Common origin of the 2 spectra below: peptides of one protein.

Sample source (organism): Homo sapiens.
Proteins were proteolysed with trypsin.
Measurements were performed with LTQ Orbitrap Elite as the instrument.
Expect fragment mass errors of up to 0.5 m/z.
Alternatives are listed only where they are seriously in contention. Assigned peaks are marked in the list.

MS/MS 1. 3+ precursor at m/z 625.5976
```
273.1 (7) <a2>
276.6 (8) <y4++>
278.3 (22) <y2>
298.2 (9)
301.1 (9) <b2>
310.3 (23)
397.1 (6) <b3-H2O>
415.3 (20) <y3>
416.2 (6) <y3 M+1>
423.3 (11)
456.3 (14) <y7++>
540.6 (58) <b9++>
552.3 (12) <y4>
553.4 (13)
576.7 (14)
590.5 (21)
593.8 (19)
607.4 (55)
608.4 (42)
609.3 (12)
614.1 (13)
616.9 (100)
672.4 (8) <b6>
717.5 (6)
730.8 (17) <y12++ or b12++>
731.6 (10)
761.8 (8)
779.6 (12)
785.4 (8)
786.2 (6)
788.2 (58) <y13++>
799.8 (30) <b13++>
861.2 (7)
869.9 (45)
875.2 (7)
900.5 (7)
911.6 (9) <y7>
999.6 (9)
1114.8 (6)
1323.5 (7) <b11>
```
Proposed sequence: HYNGEAYEDDEHHPR(+6.02)
Confidence: confident, 99%

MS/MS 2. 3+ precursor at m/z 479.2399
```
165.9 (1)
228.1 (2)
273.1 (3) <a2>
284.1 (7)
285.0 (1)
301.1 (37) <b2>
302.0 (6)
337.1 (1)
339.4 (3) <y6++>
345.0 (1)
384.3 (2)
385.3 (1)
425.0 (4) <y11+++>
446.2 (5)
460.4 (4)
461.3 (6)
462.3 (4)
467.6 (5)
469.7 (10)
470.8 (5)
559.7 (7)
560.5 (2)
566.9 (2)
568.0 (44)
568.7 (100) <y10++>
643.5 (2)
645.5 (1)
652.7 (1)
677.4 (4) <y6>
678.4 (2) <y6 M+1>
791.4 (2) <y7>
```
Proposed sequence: YHPDK(+4.03)NPNEGEK(+4.03)
Confidence: confident, 99%

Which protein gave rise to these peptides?
DnaJ homolog subfamily A member 1 (DNAJA1, P31689).

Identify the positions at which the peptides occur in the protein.
YHPDKNPNEGEK (33-44), HYNGEAYEDDEHHPR (375-389).

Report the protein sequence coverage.
The peptides cover 27 of the 397 residues, i.e. 7%.